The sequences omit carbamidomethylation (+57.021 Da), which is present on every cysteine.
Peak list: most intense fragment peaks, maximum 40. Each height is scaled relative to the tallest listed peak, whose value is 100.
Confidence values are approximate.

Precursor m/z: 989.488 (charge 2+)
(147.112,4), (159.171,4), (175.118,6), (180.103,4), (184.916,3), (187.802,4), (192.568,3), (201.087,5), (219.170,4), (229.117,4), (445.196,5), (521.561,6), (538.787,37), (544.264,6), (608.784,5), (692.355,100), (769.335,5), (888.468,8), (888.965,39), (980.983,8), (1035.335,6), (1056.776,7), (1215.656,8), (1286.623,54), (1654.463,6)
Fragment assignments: y1 175.118 | int DI 229.117 | b4 445.196 | y8++ 538.787 | b5 544.264 | y5 692.355 | y15++ 888.468 | precursor-NH3++ 980.983 | b12 1286.623
Peptide matches:
- SDIEVVSGDIRDPFLCR - strong, 90%
PTMs: only the fixed ones
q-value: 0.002
Protein's organism: Bdellovibrio bacteriovorus

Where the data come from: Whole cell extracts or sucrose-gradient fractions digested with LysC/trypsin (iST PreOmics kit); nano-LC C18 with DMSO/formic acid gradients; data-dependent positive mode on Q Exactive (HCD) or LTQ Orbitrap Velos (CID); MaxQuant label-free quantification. Recorded for this sample: organism: Bdellovibrio bacteriovorus; material: cells; extract: whole cell extract; method: Q Exactive, HCD, 120 min gradient. Proteolysis was carried out with trypsin. Fragment ions were generated by HCD.